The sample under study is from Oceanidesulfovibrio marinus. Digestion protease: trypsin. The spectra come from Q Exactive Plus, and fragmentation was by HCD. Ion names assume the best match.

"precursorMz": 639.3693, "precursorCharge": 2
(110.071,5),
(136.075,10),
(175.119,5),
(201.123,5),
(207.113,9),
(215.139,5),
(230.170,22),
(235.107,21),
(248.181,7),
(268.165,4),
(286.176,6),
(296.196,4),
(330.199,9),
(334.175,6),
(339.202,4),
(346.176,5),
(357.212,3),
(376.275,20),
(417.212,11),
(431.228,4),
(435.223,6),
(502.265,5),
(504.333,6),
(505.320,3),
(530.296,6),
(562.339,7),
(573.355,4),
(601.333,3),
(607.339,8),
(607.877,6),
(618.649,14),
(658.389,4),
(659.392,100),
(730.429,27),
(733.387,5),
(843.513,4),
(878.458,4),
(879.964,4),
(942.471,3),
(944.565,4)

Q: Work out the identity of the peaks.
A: 136.075 [imm. Y], 201.123 [int. VT], 207.113 [a2], 215.139 [int. TL], 230.170 [whole tag], 235.107 [b2], 268.165 [int. TLA-H2O], 286.176 [int. TLA], 334.175 [b3], 339.202 [int. LAPG], 376.275 [y1], 417.212 [b4-H2O], 435.223 [b4], 505.320 [y2], 530.296 [b5-H2O], 562.339 [y3], 601.333 [b6-H2O], 659.392 [y4], 730.429 [y5], 843.513 [y6], 944.565 [y7]

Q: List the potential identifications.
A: AYVTLAPGEK[TMT6plex] (confident)

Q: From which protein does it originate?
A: Large ribosomal subunit protein uL23 (rplW, A0A6P1ZCS1), residues 80 to 89.